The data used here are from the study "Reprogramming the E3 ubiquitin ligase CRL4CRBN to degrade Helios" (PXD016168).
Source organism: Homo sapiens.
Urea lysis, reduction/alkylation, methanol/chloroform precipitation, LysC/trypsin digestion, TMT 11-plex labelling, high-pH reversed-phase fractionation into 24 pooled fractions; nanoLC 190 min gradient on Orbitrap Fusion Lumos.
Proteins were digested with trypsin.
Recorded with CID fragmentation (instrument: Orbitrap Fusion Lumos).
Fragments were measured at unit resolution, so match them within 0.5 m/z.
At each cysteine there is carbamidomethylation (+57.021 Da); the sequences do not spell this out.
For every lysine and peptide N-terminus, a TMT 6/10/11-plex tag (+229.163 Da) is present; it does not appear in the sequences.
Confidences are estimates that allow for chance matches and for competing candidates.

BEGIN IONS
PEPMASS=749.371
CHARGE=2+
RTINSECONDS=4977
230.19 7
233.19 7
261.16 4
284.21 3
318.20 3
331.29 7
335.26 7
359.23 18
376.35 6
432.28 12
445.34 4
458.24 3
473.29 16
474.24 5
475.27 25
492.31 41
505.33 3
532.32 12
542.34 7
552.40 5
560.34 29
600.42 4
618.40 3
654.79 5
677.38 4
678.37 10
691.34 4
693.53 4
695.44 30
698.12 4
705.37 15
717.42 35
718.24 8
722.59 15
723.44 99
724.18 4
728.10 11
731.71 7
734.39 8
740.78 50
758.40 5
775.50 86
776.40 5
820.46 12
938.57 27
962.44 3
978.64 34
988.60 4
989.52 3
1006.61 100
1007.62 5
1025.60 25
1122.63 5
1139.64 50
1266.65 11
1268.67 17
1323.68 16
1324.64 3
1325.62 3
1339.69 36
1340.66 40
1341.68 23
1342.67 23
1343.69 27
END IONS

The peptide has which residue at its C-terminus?
Arginine, R.

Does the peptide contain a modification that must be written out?
No.

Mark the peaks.
a1 = 331.29, b1 = 359.23, a2 = 445.34, b2 = 473.29, y4-NH3 = 475.27, y4 = 492.31, a3 = 532.32, b3-H2O = 542.34, b3 = 560.34, y5 = 678.37, a4 = 695.44, b4-H2O = 705.37, b4 = 723.44, prec-H2O 2+ = 740.78, y6-NH3 = 758.40, y6 = 775.50, y6 13C = 776.40, b5 = 820.46, y7 = 938.57, b6-H2O = 988.60, b6 = 1006.61, y8 = 1025.60, y9-NH3 = 1122.63, y9 = 1139.64, b8 = 1266.65, b9 = 1323.68, b9 13C = 1324.64

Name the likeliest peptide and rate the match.
ENSYPWPYGR (high)

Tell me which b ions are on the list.
b1, b2, b3, b4, b5, b6, b8 and b9.